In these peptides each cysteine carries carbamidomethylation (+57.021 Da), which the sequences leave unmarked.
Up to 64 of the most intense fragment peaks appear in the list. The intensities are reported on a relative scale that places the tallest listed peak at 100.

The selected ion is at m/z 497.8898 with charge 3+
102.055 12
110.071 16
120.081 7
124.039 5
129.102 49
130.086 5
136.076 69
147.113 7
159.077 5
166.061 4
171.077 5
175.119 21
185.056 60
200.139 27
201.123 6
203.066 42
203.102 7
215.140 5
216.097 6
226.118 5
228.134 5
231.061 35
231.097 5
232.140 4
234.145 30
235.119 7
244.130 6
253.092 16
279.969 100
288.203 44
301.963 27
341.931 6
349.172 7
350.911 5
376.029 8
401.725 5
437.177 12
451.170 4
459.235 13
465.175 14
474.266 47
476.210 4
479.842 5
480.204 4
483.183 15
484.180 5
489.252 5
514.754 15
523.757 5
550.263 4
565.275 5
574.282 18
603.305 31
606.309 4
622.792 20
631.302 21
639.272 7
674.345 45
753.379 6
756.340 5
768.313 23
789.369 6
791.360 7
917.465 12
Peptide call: DDNTEDKAEGEIR [99%]
Monoisotopic mass: 1490.6485 Da | Mass error: -0.6 ppm | Intensity explained: 38% | Bonds covered: 10 of 12 | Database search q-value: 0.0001 | Protein match: BRI1 kinase inhibitor 1 (BKI1, Q9FMZ0) | Position in protein: 149-161 | Neutral mass: 1490.648 Da
Ion assignments:
474.266 y4
674.345 y6
288.203 y2
203.066 a2
231.061 b2
603.305 y5
631.302 y11 2+
175.119 y1
622.792 y11-NH3 2+
574.282 y10 2+
514.754 y9-H2O 2+
459.235 y8 2+
917.465 y8
102.055 imm E
401.725 y7 2+
565.275 y10-H2O 2+
523.757 y9 2+

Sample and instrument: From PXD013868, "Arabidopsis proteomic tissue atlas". Source species: Arabidopsis thaliana. Conditions of this sample: strain: Columbia-0; genotype: wild type. Digestion of the proteins employed trypsin. The instrument was Q Exactive HF, and the fragmentation method was HCD.